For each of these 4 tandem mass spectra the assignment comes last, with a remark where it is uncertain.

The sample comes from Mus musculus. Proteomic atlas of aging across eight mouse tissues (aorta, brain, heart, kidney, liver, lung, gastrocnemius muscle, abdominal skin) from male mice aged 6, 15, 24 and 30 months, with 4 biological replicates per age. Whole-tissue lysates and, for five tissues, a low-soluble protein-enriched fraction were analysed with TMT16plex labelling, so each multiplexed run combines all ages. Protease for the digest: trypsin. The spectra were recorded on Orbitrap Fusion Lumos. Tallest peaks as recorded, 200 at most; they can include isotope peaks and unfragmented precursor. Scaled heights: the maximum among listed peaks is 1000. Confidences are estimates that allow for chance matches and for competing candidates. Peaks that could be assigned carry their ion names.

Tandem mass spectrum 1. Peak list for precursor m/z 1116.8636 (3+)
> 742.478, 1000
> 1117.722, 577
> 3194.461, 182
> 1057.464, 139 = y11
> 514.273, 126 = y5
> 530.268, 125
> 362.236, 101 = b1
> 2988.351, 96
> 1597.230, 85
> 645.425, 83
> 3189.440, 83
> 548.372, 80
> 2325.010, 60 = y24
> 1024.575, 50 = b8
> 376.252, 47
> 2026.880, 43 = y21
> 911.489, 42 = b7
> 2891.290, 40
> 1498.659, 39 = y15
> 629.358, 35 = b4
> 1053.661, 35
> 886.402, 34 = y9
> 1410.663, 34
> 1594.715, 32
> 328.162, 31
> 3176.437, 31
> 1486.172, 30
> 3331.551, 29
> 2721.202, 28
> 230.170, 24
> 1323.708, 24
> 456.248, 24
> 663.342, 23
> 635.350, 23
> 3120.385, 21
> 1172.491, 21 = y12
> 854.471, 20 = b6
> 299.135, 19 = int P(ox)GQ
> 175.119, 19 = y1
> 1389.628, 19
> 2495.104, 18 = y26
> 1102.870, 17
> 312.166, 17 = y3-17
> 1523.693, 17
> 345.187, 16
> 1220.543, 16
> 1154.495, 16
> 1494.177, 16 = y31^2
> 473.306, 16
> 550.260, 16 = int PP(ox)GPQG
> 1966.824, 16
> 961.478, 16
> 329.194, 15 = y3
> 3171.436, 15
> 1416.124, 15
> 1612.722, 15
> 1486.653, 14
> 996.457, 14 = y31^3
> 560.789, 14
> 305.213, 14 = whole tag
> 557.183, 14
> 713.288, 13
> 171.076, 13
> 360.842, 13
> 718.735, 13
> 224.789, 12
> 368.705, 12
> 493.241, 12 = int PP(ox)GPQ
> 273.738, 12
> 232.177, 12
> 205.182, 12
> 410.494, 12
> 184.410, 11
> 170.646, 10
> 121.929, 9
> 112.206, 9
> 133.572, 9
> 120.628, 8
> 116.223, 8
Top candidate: (tmtpro)-GPP(ox)GPQGLP(ox)GQP(ox)GTAGEP(ox)GRDGNP(ox)GSDGQPGR [20%] / (tmtpro)-GPP(ox)GPQGLP(ox)GQP(ox)GTAGEP(ox)GRDGNPGSDGQP(ox)GR [15%] / none of these [65%]
Positional isomers that this scan does not fully resolve.

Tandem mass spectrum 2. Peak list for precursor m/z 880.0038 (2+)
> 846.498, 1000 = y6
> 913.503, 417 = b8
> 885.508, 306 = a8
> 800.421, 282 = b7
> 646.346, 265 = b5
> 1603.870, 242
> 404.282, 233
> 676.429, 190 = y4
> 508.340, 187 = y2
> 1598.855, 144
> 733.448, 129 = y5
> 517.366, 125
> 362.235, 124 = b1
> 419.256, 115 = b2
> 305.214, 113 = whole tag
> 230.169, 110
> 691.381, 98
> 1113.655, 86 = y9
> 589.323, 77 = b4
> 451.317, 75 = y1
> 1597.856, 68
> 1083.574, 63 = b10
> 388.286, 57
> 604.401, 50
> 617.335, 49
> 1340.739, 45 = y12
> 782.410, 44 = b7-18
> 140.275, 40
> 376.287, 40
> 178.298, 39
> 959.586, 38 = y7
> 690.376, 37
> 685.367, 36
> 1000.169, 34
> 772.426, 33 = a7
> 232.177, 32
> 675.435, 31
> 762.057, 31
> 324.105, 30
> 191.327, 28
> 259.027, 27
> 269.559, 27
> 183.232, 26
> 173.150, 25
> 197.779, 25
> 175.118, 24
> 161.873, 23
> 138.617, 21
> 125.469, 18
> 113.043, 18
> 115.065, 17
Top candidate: (tmtpro)-GGP(ox)GGPGLP(ox)GPAGK(tmtpro) [75%] / none of these [25%]

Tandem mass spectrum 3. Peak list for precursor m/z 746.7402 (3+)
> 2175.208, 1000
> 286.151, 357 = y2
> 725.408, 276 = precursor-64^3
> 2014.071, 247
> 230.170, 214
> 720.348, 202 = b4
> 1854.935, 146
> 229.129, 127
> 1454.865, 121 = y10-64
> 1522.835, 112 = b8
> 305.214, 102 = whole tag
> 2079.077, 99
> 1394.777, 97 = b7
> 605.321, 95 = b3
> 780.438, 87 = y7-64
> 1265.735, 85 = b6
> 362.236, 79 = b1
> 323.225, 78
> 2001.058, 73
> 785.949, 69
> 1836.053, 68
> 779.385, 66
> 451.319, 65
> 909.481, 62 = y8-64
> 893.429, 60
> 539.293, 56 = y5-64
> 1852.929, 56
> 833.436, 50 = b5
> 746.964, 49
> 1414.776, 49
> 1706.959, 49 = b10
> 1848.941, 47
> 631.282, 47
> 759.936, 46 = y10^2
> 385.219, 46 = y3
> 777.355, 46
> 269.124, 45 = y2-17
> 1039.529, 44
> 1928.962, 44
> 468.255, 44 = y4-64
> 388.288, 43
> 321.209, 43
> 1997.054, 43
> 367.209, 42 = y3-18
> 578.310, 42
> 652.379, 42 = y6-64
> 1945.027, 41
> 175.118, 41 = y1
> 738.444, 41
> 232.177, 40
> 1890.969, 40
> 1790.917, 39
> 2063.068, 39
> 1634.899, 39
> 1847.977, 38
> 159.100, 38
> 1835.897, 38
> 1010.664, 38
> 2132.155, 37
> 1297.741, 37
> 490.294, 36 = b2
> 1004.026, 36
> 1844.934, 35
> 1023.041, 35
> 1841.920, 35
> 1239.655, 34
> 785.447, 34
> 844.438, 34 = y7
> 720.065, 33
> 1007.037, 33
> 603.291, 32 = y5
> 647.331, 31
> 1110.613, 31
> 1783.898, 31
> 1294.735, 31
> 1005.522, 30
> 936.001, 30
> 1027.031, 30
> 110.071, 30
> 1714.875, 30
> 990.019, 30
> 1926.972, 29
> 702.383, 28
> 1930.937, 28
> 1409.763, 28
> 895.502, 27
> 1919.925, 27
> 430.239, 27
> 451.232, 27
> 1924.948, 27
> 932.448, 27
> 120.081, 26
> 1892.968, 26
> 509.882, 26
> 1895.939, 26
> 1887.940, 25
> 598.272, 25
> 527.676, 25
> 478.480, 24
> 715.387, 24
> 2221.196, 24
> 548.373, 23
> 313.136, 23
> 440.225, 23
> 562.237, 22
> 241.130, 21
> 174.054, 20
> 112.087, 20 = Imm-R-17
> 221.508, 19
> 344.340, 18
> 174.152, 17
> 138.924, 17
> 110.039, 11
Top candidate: (tmtpro)-GQDDLK(tmtpro)EQLAM(ox)VE(-h2o)R [90%]

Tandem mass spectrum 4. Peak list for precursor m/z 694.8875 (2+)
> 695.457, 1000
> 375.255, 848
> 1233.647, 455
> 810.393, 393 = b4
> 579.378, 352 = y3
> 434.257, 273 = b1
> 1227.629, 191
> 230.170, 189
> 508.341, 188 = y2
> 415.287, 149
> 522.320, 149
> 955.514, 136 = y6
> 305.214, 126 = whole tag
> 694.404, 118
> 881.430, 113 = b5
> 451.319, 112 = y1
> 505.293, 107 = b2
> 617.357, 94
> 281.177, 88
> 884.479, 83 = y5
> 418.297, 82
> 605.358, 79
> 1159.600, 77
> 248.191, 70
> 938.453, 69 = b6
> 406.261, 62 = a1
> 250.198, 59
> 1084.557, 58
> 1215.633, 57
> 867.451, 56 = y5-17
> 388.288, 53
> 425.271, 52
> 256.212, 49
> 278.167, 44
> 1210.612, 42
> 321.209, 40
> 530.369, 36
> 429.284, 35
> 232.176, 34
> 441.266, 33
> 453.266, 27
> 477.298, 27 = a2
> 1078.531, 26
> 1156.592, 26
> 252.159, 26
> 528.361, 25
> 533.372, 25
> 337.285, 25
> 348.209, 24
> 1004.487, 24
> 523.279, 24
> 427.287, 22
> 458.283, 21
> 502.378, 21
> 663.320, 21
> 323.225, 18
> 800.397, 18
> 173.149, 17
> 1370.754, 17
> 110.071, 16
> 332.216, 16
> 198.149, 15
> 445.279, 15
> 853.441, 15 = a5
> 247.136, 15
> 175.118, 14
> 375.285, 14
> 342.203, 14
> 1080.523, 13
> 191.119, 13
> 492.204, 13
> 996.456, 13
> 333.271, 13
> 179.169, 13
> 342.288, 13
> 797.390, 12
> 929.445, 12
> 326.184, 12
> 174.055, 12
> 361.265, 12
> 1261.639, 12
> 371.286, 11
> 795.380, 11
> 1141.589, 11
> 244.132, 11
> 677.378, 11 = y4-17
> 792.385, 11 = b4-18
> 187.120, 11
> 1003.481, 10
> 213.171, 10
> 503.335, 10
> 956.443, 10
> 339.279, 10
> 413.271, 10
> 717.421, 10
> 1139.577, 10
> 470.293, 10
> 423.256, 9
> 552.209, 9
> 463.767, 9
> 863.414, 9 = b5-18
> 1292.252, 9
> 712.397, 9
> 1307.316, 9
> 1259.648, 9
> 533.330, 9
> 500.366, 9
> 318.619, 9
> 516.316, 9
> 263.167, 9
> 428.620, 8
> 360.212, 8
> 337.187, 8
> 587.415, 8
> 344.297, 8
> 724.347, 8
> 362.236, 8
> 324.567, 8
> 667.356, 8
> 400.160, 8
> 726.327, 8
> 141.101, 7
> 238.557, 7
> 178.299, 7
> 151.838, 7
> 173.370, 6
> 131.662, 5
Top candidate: (tmtpro)-EAW(kyn)DAGK(tmtpro) [90%]